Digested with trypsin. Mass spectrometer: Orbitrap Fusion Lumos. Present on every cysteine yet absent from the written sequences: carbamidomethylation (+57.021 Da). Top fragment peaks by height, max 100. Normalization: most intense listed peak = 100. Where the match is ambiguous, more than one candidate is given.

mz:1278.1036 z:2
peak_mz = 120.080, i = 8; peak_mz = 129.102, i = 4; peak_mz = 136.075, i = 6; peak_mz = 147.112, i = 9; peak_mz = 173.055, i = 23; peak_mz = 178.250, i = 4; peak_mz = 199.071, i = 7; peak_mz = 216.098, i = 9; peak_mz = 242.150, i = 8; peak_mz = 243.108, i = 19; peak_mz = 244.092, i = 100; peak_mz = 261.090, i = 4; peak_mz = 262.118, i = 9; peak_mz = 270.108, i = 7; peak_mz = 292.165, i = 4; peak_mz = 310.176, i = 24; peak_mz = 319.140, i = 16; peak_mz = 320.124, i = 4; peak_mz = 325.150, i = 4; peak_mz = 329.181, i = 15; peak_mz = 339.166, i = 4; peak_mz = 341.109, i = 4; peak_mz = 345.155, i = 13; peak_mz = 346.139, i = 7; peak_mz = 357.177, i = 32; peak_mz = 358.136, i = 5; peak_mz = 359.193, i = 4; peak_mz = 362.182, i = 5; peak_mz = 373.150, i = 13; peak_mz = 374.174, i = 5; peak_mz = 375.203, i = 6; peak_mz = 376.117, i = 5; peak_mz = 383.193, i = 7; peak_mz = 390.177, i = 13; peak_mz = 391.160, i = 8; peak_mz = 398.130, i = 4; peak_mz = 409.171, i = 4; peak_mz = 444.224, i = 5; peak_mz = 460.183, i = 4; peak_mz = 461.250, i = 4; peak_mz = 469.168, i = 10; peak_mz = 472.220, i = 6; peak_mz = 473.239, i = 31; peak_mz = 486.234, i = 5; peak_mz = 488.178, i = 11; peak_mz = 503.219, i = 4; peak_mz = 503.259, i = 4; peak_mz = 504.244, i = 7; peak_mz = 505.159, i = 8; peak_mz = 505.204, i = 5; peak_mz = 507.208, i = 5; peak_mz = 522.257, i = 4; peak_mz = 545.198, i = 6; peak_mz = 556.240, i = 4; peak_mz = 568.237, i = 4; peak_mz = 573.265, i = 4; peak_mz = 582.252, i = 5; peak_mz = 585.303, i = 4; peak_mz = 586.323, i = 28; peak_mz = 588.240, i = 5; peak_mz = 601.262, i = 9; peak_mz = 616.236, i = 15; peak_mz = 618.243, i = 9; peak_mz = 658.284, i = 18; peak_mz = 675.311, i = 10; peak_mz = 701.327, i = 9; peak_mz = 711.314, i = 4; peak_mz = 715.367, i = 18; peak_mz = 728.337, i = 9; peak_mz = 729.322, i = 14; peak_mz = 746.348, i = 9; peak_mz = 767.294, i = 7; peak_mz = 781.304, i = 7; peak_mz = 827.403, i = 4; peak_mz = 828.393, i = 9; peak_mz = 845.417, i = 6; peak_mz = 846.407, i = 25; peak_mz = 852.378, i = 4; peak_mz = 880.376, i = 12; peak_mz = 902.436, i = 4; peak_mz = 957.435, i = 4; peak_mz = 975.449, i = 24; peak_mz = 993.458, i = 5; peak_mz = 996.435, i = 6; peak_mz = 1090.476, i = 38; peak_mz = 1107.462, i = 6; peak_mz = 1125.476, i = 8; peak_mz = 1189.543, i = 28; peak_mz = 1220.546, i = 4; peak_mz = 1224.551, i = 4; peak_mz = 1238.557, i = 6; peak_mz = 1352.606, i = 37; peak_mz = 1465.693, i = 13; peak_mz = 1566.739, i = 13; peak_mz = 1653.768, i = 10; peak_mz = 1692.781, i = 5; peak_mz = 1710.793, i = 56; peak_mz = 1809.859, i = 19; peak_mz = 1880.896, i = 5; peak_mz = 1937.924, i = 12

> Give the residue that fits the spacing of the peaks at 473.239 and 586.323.
With a residue mass of 113.084, leucine or isoleucine (L/I) matches the gap of 113.084.

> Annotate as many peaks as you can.
147.112 y1, 310.176 y2, 473.239 y3, 586.323 y4, 715.367 y5, 846.407 y6, 975.449 y7, 1090.476 y8, 1189.543 y9, 1352.606 y10, 1465.693 y11, 1566.739 y12, 1653.768 y13, 1710.793 y14, 1809.859 y15, 1880.896 y16, 1937.924 y17, 173.055 b2, 244.092 b3, 357.177 b4, 504.244 b5, 675.311 b7, 746.348 b8, 845.417 b9, 902.436 b10, 129.102 y1-H2O, 292.165 y2-H2O, 957.435 y7-H2O, 339.166 b4-H2O, 486.234 b5-H2O, 601.262 b6-NH3, 658.284 b7-NH3, 728.337 b8-H2O, 729.322 b8-NH3, 828.393 b9-NH3, 1692.781 b17-NH3, 216.098 a3, 329.181 a4, 242.150 int GAI, 243.108 int NGA, 261.090 int EM, 262.118 int FN, 319.140 int FNG, 359.193 int GSTL, 374.174 int MEL, 375.203 int IFN, 376.117 int DEM, 390.177 int FNGA, 503.219 int EMEL, 505.159 int DEME, 507.208 int YVDE, 120.080 immonium F, 136.075 immonium Y

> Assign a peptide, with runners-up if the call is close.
{"DGAIFNGAVGSTLYVDEMELYYK": "99%"}

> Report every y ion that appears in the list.
y1, y2, y3, y4, y5, y6, y7, y8, y9, y10, y11, y12, y13, y14, y15, y16 and y17.

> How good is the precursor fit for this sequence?
-0.4 ppm, based on a calculated m/z of 1278.1042.

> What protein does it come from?
Putative carbohydrate metabolism domain-containing protein (PIOMA14_II_0312, A0A0T7AP35), residues 352 to 374 (shared; other genes: 12).